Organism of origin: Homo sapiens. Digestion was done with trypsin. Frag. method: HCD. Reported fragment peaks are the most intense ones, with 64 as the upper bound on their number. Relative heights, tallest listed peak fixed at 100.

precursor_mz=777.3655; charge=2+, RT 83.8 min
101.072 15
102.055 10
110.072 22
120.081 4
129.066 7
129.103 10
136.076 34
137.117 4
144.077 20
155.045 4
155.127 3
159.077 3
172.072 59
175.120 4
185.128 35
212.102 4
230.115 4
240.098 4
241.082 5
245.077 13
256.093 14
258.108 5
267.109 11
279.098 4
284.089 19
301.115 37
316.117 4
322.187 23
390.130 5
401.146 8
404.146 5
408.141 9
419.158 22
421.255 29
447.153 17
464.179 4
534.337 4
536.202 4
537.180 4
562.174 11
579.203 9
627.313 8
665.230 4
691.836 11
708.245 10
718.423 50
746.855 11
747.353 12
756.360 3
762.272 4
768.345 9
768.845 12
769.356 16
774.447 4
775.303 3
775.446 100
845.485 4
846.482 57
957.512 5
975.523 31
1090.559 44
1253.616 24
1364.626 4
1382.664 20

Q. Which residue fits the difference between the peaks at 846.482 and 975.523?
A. Between the peaks lies a gap of 129.041, matching glutamate (E), for which the residue mass is 129.043.

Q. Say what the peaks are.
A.
- y1+, 175.120
- y6+, 718.423
- y7+, 775.446
- y8+, 846.482
- y9+, 975.523
- y10+, 1090.559
- y11+, 1253.616
- y11++, 627.313
- y12+, 1382.664
- y12++, 691.836
- b1+, 172.072
- b2+, 301.115
- b3+, 464.179
- b4+, 579.203
- b5+, 708.245
- y9-H2O+, 957.512
- b2-NH3+, 284.089
- b3-NH3+, 447.153
- b4-NH3+, 562.174
- b6-NH3+, 762.272
- a1+, 144.077
- precursor-NH3++, 768.845
- int. AG, 129.066
- int. EAG-H2O, 240.098
- int. DE, 245.077
- int. EAG, 258.108
- int. YD, 279.098
- int. EYD-H2O, 390.130
- int. EYD, 408.141
- int. EYDE, 537.180
- immonium Q, 101.072
- immonium E, 102.055
- immonium H, 110.072
- immonium Y, 136.076

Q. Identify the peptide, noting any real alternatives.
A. (carb)-QEYDEAGPPIVHR - 90%

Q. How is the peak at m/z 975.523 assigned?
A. The m/z 975.523 peak is y9+, meaning the last 9 residues (EAGPPIVHR), charge 1+.